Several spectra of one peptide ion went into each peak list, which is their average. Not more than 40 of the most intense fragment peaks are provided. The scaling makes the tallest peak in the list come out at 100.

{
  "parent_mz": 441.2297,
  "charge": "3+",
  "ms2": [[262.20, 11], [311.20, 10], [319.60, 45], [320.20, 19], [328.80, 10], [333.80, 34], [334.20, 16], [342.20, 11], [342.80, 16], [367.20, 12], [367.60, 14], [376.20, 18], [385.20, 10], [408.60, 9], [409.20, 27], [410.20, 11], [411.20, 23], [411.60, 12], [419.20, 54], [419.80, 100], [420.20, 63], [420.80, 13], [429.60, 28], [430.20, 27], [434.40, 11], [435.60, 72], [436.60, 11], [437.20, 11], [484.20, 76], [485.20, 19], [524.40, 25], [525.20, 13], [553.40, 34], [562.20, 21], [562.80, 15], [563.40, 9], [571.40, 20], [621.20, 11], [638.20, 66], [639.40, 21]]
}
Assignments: 262.20 y2 +SR | 409.20 y3 +F | 524.40 y4 +D | 638.20 y5 +N | 319.60 y5^2 | 376.20 y6^2 +I | 419.80 y7^2 +S | 562.20 y10^2 +DGL | 484.20 b5 | 571.40 b6 +S | 342.80 b7^2 +I | 333.80 b7-18^2 | 435.60 precursor-18^3 | 485.20 b5 13C
Possible peptides: {"VVDGLSINDFSR": "99%"}
Modifications: none | Chemical formula: C57H92N16O20 | Monoisotopic mass: 1320.6674 Da | Bonds covered: 7 of 11

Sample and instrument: Organism: Danio rerio. Fragmentation method: CID. MS2 resolution: low (0.5 m/z tolerance).